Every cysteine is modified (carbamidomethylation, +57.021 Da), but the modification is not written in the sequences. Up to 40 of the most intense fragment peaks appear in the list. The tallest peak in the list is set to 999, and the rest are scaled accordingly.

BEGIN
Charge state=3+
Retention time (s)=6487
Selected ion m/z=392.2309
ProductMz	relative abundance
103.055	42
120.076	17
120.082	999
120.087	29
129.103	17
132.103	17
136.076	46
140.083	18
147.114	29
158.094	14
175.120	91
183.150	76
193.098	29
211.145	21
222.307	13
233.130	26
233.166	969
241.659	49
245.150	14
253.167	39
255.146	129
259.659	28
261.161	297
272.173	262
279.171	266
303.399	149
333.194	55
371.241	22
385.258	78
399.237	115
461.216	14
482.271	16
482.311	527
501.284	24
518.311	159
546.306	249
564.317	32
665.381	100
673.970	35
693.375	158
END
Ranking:
- LREFFPLPR, probability 0.99
Modified residues: none | Molecular formula: C57H87N15O12 | Calculated mass: 1173.6659 Da | Matched intensity: 59% | Cleavages seen: 6 of 8 | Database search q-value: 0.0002 | Protein: LD37516p (Dmel\CG11771, Q9VC06) | Organism: Drosophila melanogaster | Neutral mass: 1173.671 Da | Order not shown by the fragments: L1-E3
Explained peaks: 120.082 is imm. F; 158.094 is y1-NH3+; 175.120 is y1+; 183.150 is internal PL-CO; 211.145 is internal PL; 241.659 is y4++; 253.167 is b2-NH3+; 255.146 is y2-NH3+; 272.173 is y2+; 371.241 is a3+; 385.258 is y3+; 399.237 is b3+; 482.311 is y4+; 518.311 is a4+; 546.306 is b4+; 665.381 is a5+; 693.375 is b5+

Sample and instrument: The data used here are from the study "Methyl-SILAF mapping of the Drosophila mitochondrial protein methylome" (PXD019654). Biological source: Drosophila melanogaster. The study maps mitochondrial protein methylation in Drosophila larvae using stable isotope labelling of amino acids in flies (methyl-SILAF) on holidic food. These runs appear to test whether folate species contribute methyl groups to proteins: larvae were fed heavy-labelled serine and total lysates were compared with a background run. Proteolysis was carried out with trypsin. The peptide ions were fragmented by HCD.